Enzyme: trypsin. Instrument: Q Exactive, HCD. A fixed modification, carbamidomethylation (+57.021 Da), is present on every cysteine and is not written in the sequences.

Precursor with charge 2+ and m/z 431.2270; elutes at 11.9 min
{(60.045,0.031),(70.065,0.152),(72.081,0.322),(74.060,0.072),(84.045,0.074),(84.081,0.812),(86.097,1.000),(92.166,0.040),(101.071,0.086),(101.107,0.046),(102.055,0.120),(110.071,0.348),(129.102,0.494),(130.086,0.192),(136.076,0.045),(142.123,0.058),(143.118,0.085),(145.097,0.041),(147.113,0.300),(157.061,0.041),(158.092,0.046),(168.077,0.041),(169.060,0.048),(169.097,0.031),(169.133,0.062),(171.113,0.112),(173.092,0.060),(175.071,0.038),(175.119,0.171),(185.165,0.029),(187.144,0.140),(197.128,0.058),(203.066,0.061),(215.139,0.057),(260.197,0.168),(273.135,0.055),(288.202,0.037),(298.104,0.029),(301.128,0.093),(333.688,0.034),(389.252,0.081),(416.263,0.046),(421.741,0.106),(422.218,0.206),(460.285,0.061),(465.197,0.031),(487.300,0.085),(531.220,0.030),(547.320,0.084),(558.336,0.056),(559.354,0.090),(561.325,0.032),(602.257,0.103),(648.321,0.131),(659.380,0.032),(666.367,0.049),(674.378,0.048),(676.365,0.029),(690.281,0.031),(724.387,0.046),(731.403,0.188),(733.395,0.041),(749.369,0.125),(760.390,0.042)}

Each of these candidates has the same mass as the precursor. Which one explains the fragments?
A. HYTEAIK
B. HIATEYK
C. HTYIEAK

A, HYTEAIK. Matched b and y ions: 7 for A, 2 for B and 3 for C.

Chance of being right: 99%
Assigned peaks: y1 = 147.113 | y2 = 260.197 | y5 = 561.325 | y6 = 724.387 | b2 = 301.128 | b4 = 531.220 | b5 = 602.257 | y1-H2O = 129.102 | y1-NH3 = 130.086 | a2 = 273.135 | precursor-H2O^2 = 422.218 | internal YTEA = 465.197 | T immonium = 74.060 | E-H2O immonium = 84.045 | K-NH3 immonium = 84.081 | L/I immonium = 86.097 | K immonium = 101.107 | E immonium = 102.055 | H immonium = 110.071 | Y immonium = 136.076
Probably co-isolated: QGESATLR (2+), giving y1 = 175.119 | y2 = 288.202 | y3 = 389.252 | y4 = 460.285 | y5 = 547.320 | y6 = 676.365